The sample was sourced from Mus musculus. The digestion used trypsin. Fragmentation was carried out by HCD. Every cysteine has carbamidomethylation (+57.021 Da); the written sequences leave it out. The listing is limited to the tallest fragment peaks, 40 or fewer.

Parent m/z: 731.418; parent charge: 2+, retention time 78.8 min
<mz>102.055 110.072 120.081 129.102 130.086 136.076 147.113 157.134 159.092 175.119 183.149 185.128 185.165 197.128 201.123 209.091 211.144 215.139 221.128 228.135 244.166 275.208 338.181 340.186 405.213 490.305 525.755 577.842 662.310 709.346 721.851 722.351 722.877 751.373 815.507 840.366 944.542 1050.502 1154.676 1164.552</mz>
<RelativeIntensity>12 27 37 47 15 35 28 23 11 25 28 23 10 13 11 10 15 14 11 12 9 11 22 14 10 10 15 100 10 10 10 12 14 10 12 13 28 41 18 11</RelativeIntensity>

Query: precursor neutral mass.
Multiplying (m/z − 1.00728) by 2 gives a neutral mass of 1460.821 Da.

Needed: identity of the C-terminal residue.
It is lysine (K).

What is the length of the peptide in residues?
Its length is 13 residues.

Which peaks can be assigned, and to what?
147.113 y1 +K
275.208 y2 +K
944.542 y8
1154.676 y10 +PL
577.842 y10²⁺
209.091 b2 +[Gln->pyro-Glu]-QP
405.213 b4 +VP
129.102 y1-H2O
130.086 y1-NH3
340.186 int(PLE)
102.055 imm. E

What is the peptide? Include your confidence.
{"[Gln->pyro-Glu]-QPVPLEQVEALKK": "99%"}

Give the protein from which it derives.
Uveal autoantigen with coiled-coil domains and ankyrin repeats (Uaca, Q8CGB3), residues 1112 to 1124.

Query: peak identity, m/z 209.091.
Assignment for m/z 209.091: b2, i.e. the first 2 residues (QP), charge 1+.